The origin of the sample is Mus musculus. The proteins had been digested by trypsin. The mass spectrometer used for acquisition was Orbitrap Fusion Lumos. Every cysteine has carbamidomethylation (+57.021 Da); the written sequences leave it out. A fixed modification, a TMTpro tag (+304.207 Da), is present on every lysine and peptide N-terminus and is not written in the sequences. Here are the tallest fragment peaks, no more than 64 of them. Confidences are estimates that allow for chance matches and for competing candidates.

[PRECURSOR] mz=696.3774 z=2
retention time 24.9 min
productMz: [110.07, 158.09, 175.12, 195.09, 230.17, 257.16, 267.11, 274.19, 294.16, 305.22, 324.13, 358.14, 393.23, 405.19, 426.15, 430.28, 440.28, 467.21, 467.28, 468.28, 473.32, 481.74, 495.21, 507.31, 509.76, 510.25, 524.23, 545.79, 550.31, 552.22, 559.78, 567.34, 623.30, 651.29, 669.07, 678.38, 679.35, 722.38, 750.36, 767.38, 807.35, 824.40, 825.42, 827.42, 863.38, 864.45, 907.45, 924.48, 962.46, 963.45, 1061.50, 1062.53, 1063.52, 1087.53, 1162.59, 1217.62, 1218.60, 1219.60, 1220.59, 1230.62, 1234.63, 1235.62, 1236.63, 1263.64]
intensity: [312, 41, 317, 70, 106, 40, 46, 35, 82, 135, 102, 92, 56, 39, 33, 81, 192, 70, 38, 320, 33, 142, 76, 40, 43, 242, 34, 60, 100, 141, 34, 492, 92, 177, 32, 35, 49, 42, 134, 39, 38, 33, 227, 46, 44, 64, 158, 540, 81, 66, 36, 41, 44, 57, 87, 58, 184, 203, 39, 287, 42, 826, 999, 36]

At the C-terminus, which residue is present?
That is arginine (R).

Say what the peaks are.
924.48 -> y8 | 567.34 -> y5 | 468.28 -> b1 | 175.12 -> y1 | 110.07 -> immonium H | 510.25 -> b6++ | 825.42 -> b4 | 440.28 -> a1 | 651.29 -> int. PMEHGV | 907.45 -> y8-NH3 | 481.74 -> b5++ | 552.22 -> int. PMEHG | 305.22 -> tag ion | 324.13 -> int. EHG | 550.31 -> y5-NH3 | 358.14 -> int. PME | 294.16 -> int. HGV | 430.28 -> y4 | 495.21 -> int. PMEH | 195.09 -> int. HG | 393.23 -> int. HGVV | 679.35 -> y6-NH3 | 267.11 -> int. EH | 827.42 -> y7 | 158.09 -> y1-NH3 | 257.16 -> y2-NH3 | 274.19 -> y2 | 678.38 -> y6-H2O | 559.78 -> b7++

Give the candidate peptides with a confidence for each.
1. YPMEHGVVR 0.99

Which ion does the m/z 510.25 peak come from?
m/z 510.25 = b6++; the first 6 residues (YPMEHG), charge 2+.